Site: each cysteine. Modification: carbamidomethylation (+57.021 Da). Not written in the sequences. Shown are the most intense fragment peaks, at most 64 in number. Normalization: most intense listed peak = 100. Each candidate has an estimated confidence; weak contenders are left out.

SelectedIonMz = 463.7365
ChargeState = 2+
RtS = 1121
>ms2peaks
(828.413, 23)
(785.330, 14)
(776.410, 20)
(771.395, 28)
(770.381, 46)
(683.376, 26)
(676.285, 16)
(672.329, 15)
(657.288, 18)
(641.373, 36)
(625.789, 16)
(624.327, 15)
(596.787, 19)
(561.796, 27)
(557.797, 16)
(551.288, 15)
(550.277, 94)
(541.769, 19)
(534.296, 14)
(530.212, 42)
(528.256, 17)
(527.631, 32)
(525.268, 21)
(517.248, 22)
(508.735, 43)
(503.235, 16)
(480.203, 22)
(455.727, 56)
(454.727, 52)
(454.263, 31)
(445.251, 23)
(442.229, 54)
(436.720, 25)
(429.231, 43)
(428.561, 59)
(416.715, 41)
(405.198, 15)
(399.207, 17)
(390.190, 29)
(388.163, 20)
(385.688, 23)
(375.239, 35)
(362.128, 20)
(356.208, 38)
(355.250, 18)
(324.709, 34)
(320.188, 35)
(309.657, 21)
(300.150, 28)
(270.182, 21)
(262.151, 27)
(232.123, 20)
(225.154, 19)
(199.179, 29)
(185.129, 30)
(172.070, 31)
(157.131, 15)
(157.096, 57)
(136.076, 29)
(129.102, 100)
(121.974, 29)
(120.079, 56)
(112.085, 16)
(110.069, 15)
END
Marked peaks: no ion series assigned
Putative peptide: not identified
Measured neutral mass: 925.458 Da

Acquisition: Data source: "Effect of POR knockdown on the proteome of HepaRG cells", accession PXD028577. Derived from Homo sapiens. Conditions of this sample: strain: HepaRG; material: differentiated HepaRG cells. Digested with trypsin. The mass spectrometer was 6550 iFunnel Q-TOF LC/MS.